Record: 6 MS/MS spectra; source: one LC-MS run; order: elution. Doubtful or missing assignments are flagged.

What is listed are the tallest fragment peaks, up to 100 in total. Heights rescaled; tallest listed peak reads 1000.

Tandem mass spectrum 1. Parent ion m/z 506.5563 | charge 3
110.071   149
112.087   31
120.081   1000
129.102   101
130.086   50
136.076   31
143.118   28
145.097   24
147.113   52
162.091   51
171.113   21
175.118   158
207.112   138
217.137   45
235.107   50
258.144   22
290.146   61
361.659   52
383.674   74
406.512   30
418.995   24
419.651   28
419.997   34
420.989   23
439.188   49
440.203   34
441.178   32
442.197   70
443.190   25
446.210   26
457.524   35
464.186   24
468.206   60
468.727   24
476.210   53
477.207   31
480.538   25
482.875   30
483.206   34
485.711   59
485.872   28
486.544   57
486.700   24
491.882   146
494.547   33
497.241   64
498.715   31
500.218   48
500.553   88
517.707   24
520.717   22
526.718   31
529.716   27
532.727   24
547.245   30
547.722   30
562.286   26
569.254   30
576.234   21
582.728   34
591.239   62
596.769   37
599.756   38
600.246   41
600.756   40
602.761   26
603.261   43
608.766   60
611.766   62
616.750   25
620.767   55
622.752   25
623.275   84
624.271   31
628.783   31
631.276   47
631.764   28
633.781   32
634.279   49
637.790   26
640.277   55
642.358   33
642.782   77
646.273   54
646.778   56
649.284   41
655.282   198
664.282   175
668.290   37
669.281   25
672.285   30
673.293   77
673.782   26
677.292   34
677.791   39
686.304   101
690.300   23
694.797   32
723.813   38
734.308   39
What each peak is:
ion	m/z
y1	175.118
y2	290.146
y4	476.210
y5	623.275
y10^2	608.766
y11^2	673.293
y12^2	723.813
y12^3	482.875
b12^2	672.285
y10-H2O^2	599.756
y10-NH3^2	600.246
y11-H2O^2	664.282
b8-H2O^2	439.188
a2	145.097
parent-H2O^3	500.553
imm(R-NH3)	112.087
imm(F)	120.081
y12^3 iso1	483.206
Peptide candidates:
  ATEGLQKEFGEDR and a calcium ion in place of two protons (+37.947 Da), position not fixed by the fragments: fairly high

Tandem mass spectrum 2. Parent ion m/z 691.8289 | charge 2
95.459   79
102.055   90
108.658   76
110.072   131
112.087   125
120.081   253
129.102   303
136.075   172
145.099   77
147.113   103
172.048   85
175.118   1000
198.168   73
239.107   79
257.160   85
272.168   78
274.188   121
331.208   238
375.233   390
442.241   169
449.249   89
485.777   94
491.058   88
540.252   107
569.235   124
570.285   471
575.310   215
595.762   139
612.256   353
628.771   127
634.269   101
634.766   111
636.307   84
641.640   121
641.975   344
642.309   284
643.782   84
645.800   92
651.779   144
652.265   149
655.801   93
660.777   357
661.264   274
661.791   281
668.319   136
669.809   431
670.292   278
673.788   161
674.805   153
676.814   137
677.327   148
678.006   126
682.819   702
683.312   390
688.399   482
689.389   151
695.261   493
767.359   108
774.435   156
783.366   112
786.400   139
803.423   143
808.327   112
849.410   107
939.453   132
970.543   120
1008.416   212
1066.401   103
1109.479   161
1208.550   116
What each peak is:
ion	m/z
y1	175.118
y2	274.188
y3	375.233
y5	575.310
y6	688.399
y7	803.423
b8	695.261
b11	1008.416
b12	1109.479
b13	1208.550
y2-NH3	257.160
y7-NH3	786.400
parent-H2O^2	682.819
parent-NH3^2	683.312
imm(E)	102.055
imm(R-NH3)	112.087
Peptide candidates:
  GGEGGSIDLAETVR, carrying a sodium ion in place of a proton (+21.982 Da) at an undetermined site: low

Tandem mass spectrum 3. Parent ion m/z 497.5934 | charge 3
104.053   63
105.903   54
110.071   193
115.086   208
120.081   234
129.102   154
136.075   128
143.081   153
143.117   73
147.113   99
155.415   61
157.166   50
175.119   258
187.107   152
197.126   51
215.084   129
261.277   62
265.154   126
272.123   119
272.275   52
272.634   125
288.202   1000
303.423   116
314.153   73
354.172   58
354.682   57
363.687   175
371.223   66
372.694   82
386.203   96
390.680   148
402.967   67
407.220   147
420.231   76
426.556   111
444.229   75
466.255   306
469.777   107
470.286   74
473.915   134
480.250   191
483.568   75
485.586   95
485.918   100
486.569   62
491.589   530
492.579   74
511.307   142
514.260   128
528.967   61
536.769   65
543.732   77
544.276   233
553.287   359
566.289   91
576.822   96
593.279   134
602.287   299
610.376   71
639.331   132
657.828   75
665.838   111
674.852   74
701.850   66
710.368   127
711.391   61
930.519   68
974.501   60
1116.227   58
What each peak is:
ion	m/z
y1	175.119
y2	288.202
y6^2	390.680
y10^3	407.220
y11^2	674.852
y12^2	710.368
y12^3	473.915
b2	143.081
b3	272.123
b11^2	602.287
y3-NH3	386.203
y11-H2O^2	665.838
y12-NH3^2	701.850
b11-H2O^2	593.279
a2	115.086
parent-H2O^3	491.589
Peptide candidates:
  AAELLGRPLEDLR and a calcium ion in place of two protons (+37.947 Da), position not fixed by the fragments: fairly high

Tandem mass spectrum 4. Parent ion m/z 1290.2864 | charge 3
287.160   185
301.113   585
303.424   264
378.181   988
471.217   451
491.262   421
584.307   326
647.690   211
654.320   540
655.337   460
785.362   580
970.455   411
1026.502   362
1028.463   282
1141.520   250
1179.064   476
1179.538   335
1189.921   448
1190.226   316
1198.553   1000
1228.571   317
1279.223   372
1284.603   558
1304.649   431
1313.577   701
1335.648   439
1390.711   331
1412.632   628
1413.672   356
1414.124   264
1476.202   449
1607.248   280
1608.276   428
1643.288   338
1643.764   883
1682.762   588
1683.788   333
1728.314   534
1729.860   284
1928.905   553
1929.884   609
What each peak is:
ion	m/z
y3	378.181
y4	491.262
y5	654.320
y6	785.362
y8	1026.502
y9	1141.520
y10	1198.553
y11	1313.577
y12	1412.632
y15	1682.762
y17^2	970.455
y27^2	1476.202
y29^2	1607.248
b3	301.113
b5	471.217
b6	584.307
b7	655.337
b16	1643.764
b19	1928.905
b23^2	1179.064
b26^2	1335.648
Peptide candidates:
  NADIGLAFDGDGDRLIAVDEKGNVVDGDQIMYIC[Carbamidomethyl]AK picked at isotope +1: low
  NADIGLAFDGDGDRLIAVDEKGN[Deamidated]VVDGDQIMYIC[Carbamidomethyl]AK: very low

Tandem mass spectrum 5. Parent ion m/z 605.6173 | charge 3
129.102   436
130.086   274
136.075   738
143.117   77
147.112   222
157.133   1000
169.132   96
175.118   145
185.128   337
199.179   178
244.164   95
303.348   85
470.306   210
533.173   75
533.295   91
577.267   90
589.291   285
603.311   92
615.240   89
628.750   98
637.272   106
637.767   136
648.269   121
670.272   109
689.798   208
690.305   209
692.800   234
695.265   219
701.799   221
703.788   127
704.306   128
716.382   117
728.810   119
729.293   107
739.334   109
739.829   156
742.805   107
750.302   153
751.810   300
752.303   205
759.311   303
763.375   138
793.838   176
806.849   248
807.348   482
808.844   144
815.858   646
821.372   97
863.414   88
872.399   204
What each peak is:
ion	m/z
y1	147.112
y11^2	701.799
y12^2	759.311
y13^2	815.858
y14^2	872.399
b2	185.128
y1-H2O	129.102
y1-NH3	130.086
y11-H2O^2	692.800
y12-H2O^2	750.302
y13-H2O^2	806.849
y13-NH3^2	807.348
a2	157.133
imm(Y)	136.075
Peptide candidates:
  ALLDENYFGTMLVYK + a calcium ion in place of two protons (+37.947 Da) (site open): very low

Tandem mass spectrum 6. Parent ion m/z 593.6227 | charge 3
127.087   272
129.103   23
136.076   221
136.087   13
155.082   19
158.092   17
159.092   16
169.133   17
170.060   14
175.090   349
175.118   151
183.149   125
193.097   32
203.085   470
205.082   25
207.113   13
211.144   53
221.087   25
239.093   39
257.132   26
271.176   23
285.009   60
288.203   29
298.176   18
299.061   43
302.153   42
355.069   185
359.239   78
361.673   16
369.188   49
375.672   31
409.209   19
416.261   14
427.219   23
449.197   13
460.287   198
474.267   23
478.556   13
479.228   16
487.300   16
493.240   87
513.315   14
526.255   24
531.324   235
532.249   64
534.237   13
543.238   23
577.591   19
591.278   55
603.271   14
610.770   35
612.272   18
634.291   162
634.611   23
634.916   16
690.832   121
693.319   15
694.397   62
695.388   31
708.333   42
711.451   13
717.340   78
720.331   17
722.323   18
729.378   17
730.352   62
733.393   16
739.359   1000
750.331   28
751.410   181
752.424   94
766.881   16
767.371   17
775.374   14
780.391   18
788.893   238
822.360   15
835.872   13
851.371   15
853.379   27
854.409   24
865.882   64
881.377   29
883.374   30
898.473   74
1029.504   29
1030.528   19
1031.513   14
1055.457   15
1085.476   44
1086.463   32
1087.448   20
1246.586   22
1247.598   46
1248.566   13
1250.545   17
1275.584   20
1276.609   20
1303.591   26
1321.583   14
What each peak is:
ion	m/z
y1	175.118
y2	288.203
y3	359.239
y4	460.287
y5	531.324
y7	751.410
y8	898.473
y11^2	634.291
y12^2	690.832
y13^2	739.359
y13^3	493.240
y14^2	788.893
y15^2	854.409
b2	203.085
b3	302.153
b10	1085.476
y1-NH3	158.092
y2-NH3	271.176
y5-H2O	513.315
y7-H2O	733.393
y11-NH3	1250.545
y13-H2O^2	730.352
a2	175.090
int PL-CO	183.149
int PL	211.144
int PLS	298.176
int PLSE[Cation:Na]	449.197
imm(Y)	136.076
Peptide candidates:
  AMVPLSEMFGYATALR and a sodium ion in place of a proton (+21.982 Da), position not fixed by the fragments: fairly high

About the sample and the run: The sample derives from Bacillus atrophaeus ATCC 9372. Experimental condition: strain: ATCC 9372; material: spores; extract: SDS-PAGE single band, trypsin digest. Protease: trypsin. Spectrometer: Q Exactive HF.